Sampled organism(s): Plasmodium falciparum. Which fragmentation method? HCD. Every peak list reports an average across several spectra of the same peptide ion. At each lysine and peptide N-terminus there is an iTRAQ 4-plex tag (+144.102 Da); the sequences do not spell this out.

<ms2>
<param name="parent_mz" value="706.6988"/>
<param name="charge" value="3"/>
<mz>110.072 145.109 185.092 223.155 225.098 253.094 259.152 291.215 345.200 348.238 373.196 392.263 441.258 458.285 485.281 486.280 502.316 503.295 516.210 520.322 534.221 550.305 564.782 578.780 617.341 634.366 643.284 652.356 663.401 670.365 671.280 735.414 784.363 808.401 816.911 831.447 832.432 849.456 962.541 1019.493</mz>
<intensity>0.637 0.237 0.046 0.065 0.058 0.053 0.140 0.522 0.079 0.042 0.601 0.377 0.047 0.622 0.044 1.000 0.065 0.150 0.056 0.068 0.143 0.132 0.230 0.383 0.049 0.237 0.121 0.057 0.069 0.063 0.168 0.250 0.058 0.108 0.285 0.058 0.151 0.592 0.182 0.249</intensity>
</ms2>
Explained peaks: 291.215 is y1, 392.263 is y2, 520.322 is y3, 634.366 is y4, 735.414 is y5, 849.456 is y6, 962.541 is y7, 550.305 is y8++, 816.911 is y13++, 259.152 is b1, 373.196 is b2, 486.280 is b3, 670.365 is b5, 1019.493 is b8, 578.780 is b9++, 502.316 is y3-H2O, 503.295 is y3-NH3, 617.341 is y4-NH3, 831.447 is y6-H2O, 832.432 is y6-NH3, 808.401 is y13-NH3++, 652.356 is b5-H2O, 345.200 is a2, 458.285 is a3, 185.092 is int(PS), 225.098 is int(DH-CO), 253.094 is int(DH), 534.221 is int(PSFSD), 671.280 is int(PSFSDH), 110.072 is imm H, 145.109 is tag ion
Possible peptides:
* NNIPSFSDHINTNQTK | 0.99
PTMs: only the fixed ones; Formula: C85[13C]6H144N26[15N]2O30; Share of listed intensity explained: 91%; Residues the ladder does not order: P4-S5, F6-D8